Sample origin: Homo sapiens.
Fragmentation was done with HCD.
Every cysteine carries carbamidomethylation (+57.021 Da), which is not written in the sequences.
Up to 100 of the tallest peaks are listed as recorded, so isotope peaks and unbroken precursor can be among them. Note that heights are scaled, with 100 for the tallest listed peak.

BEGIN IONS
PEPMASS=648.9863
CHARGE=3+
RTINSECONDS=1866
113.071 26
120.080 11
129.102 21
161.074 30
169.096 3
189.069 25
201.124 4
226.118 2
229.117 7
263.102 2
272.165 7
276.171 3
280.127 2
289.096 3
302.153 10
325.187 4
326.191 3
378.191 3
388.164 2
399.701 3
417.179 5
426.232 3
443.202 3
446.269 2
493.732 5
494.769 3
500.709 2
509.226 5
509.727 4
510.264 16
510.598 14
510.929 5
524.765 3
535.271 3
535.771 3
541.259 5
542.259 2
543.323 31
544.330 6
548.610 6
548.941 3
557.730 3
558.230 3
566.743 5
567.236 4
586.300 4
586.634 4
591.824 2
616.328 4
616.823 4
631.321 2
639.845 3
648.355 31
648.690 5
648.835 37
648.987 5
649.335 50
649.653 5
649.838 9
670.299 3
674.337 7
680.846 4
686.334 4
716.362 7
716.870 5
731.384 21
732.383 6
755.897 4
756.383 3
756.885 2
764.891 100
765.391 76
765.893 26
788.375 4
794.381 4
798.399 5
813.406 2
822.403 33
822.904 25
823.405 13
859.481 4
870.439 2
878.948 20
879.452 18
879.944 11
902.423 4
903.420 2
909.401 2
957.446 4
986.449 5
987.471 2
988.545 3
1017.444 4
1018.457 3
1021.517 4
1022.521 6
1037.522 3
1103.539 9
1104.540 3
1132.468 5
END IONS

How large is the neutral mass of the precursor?
Computed: 1943.937 Da. Method: (m/z − 1.00728) × 3.

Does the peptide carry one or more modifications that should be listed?
No modifications to list.

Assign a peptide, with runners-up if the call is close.
GMLDPAEKDEKGMPVTAR - 99%

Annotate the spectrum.
mz,ion
764.891,y14++
765.391,y14++ isotope
822.403,y15++
543.323,y5
161.074,a2
765.893,y14++ 2nd isotope
189.069,b2
822.904,y15++ isotope
731.384,y7
878.948,y16++
879.452,y16++ isotope
823.405,y15++ 2nd isotope
302.153,b3
1103.539,y10
716.362,y13++
272.165,y5++
229.117,LD internal
732.383,y7 isotope
544.330,y5 isotope
648.987,precursor+++
417.179,b4
716.870,y13++ isotope
541.259,PAEKD internal
859.481,y8
201.124,VT internal
680.846,y12++
616.328,y11++
586.634,y16+++ isotope
586.300,y16+++
756.383,y14-NH3++
1104.540,y10 isotope
670.299,PAEKDE internal
426.232,PAEK internal
494.769,y9++
169.096,PA internal
542.259,PAEKD internal isotope
870.439,y16-NH3++
756.885,y14-NH3++ isotope
446.269,y4
813.406,y15-H2O++